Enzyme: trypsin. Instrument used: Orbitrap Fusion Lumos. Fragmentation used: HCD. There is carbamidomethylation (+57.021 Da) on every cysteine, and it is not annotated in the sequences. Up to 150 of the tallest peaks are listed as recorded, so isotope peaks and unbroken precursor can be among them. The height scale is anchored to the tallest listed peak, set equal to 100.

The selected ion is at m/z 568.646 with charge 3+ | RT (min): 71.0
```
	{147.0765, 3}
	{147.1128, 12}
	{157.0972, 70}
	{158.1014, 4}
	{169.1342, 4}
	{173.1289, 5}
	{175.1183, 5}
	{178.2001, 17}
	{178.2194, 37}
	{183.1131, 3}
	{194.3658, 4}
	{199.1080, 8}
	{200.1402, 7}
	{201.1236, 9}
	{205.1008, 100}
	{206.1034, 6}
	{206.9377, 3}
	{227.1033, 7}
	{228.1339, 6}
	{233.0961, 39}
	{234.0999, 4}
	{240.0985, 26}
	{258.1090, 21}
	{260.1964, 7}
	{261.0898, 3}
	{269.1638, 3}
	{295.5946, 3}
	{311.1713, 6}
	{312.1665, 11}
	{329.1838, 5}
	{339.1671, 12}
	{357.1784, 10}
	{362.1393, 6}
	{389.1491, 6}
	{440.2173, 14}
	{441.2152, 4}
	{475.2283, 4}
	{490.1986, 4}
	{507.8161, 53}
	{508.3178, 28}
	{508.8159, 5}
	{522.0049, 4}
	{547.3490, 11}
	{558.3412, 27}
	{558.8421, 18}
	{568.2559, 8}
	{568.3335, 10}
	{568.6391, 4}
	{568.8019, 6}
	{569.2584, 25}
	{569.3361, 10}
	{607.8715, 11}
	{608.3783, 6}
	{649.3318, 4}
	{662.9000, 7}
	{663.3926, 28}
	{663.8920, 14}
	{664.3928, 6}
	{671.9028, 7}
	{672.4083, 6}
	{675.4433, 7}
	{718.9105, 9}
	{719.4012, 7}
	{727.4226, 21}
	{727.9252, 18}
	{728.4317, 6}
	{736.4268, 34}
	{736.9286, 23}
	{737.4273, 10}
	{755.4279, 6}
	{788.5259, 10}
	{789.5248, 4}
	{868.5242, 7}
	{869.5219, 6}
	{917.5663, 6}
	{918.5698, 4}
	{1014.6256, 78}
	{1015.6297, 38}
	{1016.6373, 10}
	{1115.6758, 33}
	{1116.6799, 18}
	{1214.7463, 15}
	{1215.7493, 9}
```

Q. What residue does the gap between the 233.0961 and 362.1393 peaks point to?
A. The observed gap, 129.0432, agrees with the residue mass of glutamate (E), 129.0426.

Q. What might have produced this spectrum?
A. TMEQVTPELKSSILK
Chance of being right: 99%

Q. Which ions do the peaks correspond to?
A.
mz,ion
147.1128,y1
173.1289,int(VT-CO)
183.1131,int(VT-H2O)
199.1080,int(TP)
200.1402,int(QV-CO)
201.1236,int(VT)
205.1008,a2
206.1034,a2 M+1
227.1033,int(PE)
228.1339,int(QV)
233.0961,b2
234.0999,b2 M+1
240.0985,int(EQ-H2O)
258.1090,int(EQ)
260.1964,y2
261.0898,int(ME)
311.1713,int(QVT-H2O)
329.1838,int(QVT)
339.1671,int(EQV-H2O)
357.1784,int(EQV)
362.1393,b3
389.1491,int(MEQ)
490.1986,b4
507.8161,y9(2+)
508.3178,y9(2+) M+1
508.8159,y9(2+) M+2
547.3490,y5
558.3412,y10(2+)
558.8421,y10(2+) M+1
607.8715,y11(2+)
608.3783,y11(2+) M+1
662.9000,y12-H2O(2+)
663.3926,y12-NH3(2+)
663.8920,y12-NH3(2+) M+1
664.3928,y12-NH3(2+) M+2
671.9028,y12(2+)
672.4083,y12(2+) M+1
675.4433,y6
727.4226,y13-H2O(2+)
727.9252,y13-H2O(2+) M+1
728.4317,y13-H2O(2+) M+2
736.4268,y13(2+)
736.9286,y13(2+) M+1
737.4273,y13(2+) M+2
788.5259,y7
789.5248,y7 M+1
917.5663,y8
918.5698,y8 M+1
1014.6256,y9
1015.6297,y9 M+1
1016.6373,y9 M+2
1115.6758,y10
1116.6799,y10 M+1
1214.7463,y11
1215.7493,y11 M+1

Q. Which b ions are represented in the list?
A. b2, b3 and b4.

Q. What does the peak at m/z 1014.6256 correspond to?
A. Ion: y9. m/z: 1014.6256. Corresponds to the last 9 residues (PELKSSILK), charge 1+.

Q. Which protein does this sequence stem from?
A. Apolipoprotein B-100 (APOB, F7CEU1), residues 494 to 508 (other genes whose proteins hold it: 1).

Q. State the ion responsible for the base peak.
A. m/z 205.1008: a2, the first 2 residues (TM), charge 1+, minus CO.